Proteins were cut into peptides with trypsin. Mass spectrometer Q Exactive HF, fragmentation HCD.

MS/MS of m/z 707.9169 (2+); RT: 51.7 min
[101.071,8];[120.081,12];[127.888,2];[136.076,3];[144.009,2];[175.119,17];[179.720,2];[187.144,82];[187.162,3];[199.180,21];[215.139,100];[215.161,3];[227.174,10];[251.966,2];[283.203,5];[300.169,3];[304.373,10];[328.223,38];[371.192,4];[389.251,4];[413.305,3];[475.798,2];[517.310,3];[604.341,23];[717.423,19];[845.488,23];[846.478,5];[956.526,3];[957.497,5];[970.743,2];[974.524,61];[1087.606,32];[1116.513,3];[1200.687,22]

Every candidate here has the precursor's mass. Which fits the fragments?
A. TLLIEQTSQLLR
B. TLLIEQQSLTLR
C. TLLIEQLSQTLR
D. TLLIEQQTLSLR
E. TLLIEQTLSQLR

C, peptide TLLIEQLSQTLR. Matched fragment ions of the b and y series: 8 for A, 9 for B, 11 for C, 8 for D and 8 for E.

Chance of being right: 0.99
Peak identities: 175.12 (y1), 389.25 (y3), 517.31 (y4), 604.34 (y5), 717.42 (y6), 845.49 (y7), 974.52 (y8), 1087.61 (y9), 1200.69 (y10), 215.14 (b2), 328.22 (b3), 957.50 (y8-NH3), 187.14 (a2), 199.18 (internal-LL-CO), 227.17 (internal-LL), 371.19 (internal-IEQ), 101.07 (Imm-Q)